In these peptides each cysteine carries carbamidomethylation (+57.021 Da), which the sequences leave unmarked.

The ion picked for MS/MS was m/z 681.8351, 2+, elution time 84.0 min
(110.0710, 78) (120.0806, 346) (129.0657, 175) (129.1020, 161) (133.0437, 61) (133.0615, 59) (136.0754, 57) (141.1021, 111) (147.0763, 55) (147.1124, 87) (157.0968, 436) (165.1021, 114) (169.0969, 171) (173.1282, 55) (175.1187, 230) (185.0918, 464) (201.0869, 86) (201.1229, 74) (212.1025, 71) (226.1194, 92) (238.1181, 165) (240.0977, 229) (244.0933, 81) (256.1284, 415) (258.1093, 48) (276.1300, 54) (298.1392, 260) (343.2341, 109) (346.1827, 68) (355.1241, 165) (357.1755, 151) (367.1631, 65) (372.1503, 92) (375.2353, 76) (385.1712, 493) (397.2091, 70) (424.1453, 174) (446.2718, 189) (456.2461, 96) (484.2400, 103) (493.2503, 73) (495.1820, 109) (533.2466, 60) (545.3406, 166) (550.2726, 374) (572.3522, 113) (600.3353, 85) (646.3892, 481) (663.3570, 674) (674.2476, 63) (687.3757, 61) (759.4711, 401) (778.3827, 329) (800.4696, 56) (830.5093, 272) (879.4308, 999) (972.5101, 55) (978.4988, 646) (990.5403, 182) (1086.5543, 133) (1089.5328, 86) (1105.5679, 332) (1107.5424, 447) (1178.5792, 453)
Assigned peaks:
m/z 175.1187: y(1) +R
m/z 346.1827: y(3) +GN
m/z 493.2503: y(4) +F
m/z 550.2726: y(5) +G
m/z 663.3570: y(6) +I
m/z 778.3827: y(7) +D
m/z 879.4308: y(8) +T
m/z 978.4988: y(9) +V
m/z 1107.5424: y(10) +E
m/z 1178.5792: y(11) +A
m/z 185.0918: b(2) +SP
m/z 256.1284: b(3) +A
m/z 385.1712: b(4) +E
m/z 484.2400: b(5) +V
m/z 533.2466: y(5)-NH3
m/z 1089.5328: y(10)-H2O
m/z 238.1181: b(3)-H2O
m/z 367.1631: b(4)-H2O
m/z 157.0968: a(2)
m/z 357.1755: a(4)
m/z 456.2461: a(5)
m/z 141.1021: internal PA-CO
m/z 169.0969: internal PA
m/z 173.1282: internal VT-CO
m/z 201.0869: internal AE
m/z 201.1229: internal VT
m/z 298.1392: internal PAE
m/z 397.2091: internal PAEV
m/z 120.0806: F immonium
Top hit: SPAEVTDIGFGNR [99%]
Mods: none
Formula: C58H91N17O21
Calculated mass: 1361.6575 Da
Share of listed intensity explained: 63%
Bond coverage: 10 of 12
Source protein: Tyrosine-protein phosphatase non-receptor type 12 (Ptpn12, P35831)
Residues: 748-760
Neutral mass: 1361.656 Da

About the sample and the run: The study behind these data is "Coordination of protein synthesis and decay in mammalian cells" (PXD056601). The analysed material came from Mus musculus. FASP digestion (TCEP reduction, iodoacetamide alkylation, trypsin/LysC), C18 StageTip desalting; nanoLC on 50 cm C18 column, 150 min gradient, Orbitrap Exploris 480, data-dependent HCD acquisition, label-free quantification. The digestion used trypsin. The peptide ions were fragmented by HCD; the mass spectrometer was Orbitrap Exploris 480.